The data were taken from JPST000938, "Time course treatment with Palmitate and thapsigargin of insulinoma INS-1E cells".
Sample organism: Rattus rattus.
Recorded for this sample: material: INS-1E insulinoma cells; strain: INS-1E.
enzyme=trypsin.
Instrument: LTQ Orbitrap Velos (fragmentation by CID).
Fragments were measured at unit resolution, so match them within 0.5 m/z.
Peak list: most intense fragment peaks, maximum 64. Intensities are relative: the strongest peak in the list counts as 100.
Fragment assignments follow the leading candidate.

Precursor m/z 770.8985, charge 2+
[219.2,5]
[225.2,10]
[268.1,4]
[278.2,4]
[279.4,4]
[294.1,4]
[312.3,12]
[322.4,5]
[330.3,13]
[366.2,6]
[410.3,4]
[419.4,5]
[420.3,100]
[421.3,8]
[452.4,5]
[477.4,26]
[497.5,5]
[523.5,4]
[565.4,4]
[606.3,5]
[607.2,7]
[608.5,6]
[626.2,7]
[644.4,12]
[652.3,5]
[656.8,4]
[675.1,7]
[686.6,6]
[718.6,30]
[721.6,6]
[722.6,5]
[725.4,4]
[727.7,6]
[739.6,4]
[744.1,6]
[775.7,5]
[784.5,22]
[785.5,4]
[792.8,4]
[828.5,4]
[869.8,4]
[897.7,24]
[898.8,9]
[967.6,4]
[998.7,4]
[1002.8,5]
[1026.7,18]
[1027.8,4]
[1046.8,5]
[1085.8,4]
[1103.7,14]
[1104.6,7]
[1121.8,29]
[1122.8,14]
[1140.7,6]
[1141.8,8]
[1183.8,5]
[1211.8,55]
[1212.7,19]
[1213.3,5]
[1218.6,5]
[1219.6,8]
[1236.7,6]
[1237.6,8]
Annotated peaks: {"330.3": "y(3)", "644.4": "y(6)", "967.6": "y(9)", "1121.8": "y(11)", "420.3": "b(1)", "477.4": "b(2)", "784.5": "b(5)", "897.7": "b(6)", "1026.7": "b(7)", "1140.7": "b(8)", "1211.8": "b(9)", "718.6": "b(11)²⁺", "312.3": "y(3)-H2O", "1103.7": "y(11)-H2O", "998.7": "a(7)", "1183.8": "a(9)", "421.3": "b(1) M+1", "785.5": "b(5) M+1", "898.8": "b(6) M+1", "1027.8": "b(7) M+1", "1212.7": "b(9) M+1"}
Interpretation: (itraq8)-DGPPLLENAHSS
Assignment confidence: 99%
Calculated monoisotopic mass: 1539.7836 Da; Error: -0.7 ppm; Share of listed intensity explained: 64%; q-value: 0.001